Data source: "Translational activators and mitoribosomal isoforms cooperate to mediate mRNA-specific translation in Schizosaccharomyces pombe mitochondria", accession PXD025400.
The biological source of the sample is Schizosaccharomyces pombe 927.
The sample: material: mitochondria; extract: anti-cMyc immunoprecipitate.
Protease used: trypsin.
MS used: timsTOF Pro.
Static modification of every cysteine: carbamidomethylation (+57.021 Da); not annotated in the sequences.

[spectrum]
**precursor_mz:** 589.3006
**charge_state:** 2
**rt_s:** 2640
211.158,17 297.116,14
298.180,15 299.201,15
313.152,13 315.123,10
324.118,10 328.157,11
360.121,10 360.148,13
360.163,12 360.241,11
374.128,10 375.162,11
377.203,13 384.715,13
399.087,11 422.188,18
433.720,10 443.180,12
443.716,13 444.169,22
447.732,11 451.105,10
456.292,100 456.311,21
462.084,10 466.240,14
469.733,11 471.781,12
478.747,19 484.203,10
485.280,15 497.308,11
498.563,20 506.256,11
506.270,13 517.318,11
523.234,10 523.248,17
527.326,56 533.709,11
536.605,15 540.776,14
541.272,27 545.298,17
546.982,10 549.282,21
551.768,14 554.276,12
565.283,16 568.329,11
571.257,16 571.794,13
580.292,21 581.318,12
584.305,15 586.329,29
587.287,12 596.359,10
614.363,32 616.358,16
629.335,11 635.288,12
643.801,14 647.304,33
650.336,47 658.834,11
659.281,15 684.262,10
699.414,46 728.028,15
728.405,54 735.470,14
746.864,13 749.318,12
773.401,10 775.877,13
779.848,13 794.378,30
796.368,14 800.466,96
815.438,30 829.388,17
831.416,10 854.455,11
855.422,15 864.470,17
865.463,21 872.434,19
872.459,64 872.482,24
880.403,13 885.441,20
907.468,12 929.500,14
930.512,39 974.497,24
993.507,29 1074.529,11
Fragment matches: 456.292 y4, 478.747 y10-NH3++, 527.326 y5, 580.292 precursor-H2O++, 614.363 y6, 728.405 y7, 815.438 y8, 854.455 y9-H2O, 872.459 y9
Plausible peptides:
1. GFTGSNSAPLAR - 0.99
Matched intensity: 20%
Cleavages seen: 6 of 11
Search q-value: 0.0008
Source protein: ATP-dependent RNA helicase dbp2 (dbp2, P24782)
Organism: Schizosaccharomyces pombe
Order taken from the database: G1-T3, P9-R12